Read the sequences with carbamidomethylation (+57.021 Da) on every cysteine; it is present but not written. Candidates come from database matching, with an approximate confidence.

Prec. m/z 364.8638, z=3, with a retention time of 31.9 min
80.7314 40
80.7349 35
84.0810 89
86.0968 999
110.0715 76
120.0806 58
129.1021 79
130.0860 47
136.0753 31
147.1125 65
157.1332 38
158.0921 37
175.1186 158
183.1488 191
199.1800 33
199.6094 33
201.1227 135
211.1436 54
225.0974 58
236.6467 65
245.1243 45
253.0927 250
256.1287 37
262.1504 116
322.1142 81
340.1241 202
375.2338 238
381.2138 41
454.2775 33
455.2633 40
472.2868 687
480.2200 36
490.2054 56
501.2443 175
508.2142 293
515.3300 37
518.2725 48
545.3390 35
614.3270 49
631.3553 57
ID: DHSPAIPISR
Probability: 0.99
Modified residues: none
Monoisotopic mass: 1091.5724 Da
Explained intensity: 80%
Backbone bonds with an ion: 7 of 9
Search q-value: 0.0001
Fragment annotation: y_1 at 175.12; y_2 at 262.15; y_3 at 375.23; y_4 at 472.29; y_4(2+) at 236.65; b_2 at 253.09; b_3 at 340.12; b_5 at 508.21; y_1-NH3 at 158.09; y_2-NH3 at 245.12; y_4-H2O at 454.28; y_4-NH3 at 455.26; b_3-H2O at 322.11; b_5-H2O at 490.21; a_2 at 225.10; a_5 at 480.22; int. IP-CO at 183.15; int. IS at 201.12; int. IP at 211.14; int. SPA at 256.13; Imm-L/I at 86.10; Imm-H at 110.07

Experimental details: The sample analysed here came from Schistosoma mansoni. Recorded for this sample: material: esophageal fragment of adult worm; time: adult, 45 days after mouse infection. Protease for the digest: trypsin. The spectra were recorded on Q Exactive HF.